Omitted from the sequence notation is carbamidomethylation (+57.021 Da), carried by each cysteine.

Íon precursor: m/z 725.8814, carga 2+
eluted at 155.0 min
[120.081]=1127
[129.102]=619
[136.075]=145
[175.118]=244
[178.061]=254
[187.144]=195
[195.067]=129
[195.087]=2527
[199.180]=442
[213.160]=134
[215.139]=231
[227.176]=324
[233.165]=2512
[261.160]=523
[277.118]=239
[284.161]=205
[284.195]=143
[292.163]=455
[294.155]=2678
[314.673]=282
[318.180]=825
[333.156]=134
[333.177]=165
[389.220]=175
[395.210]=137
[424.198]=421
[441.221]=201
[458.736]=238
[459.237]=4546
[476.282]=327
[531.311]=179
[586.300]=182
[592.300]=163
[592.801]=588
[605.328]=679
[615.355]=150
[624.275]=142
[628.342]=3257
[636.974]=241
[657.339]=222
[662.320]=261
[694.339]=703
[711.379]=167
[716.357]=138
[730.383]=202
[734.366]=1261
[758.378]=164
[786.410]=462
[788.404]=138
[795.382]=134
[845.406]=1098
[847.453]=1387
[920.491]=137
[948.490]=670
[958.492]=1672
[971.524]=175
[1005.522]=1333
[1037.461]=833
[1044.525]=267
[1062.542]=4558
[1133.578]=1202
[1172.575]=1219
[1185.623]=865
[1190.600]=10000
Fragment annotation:
* 175.118 = y1
* 476.282 = y4
* 605.328 = y5
* 734.366 = y6
* 847.453 = y7
* 948.490 = y8
* 1005.522 = y9
* 1062.542 = y10
* 1133.578 = y11
* 1190.600 = y12
* 261.160 = b2
* 318.180 = b3
* 389.220 = b4
* 716.357 = y6-H2O
* 1044.525 = y10-H2O
* 1172.575 = y12-H2O
* 586.300 = b7-H2O
* 233.165 = a2
* 187.144 = int(TL-CO)
* 215.139 = int(TL)
* 120.081 = F immonium
Candidate peptides:
* FIGAGGTLEETVTR, 0.99
Monoisotopic mass: 1449.7464 Da | Mass error: +1.3 ppm | Cleavages seen: 10 of 13

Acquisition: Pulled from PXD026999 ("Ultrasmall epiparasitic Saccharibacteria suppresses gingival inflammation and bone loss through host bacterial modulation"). The sample is from Schaalia odontolytica. The study asks how association with the ultrasmall epibiont Saccharibacteria (TM7) changes its host bacterium Schaalia odontolytica XH001 and its ability to induce periodontal inflammation. Cell wall proteomes of XH001 cultures with and without the TM7 epibiont (5 biological replicates each) were compared by nanoLC-MS/MS. Recorded for this sample: material: cell wall; medium: brain heart infusion (BHI) broth; time: 24 h growth; extract: mutanolysin-released cell wall proteins. The digesting enzyme was trypsin. Run on Orbitrap Fusion.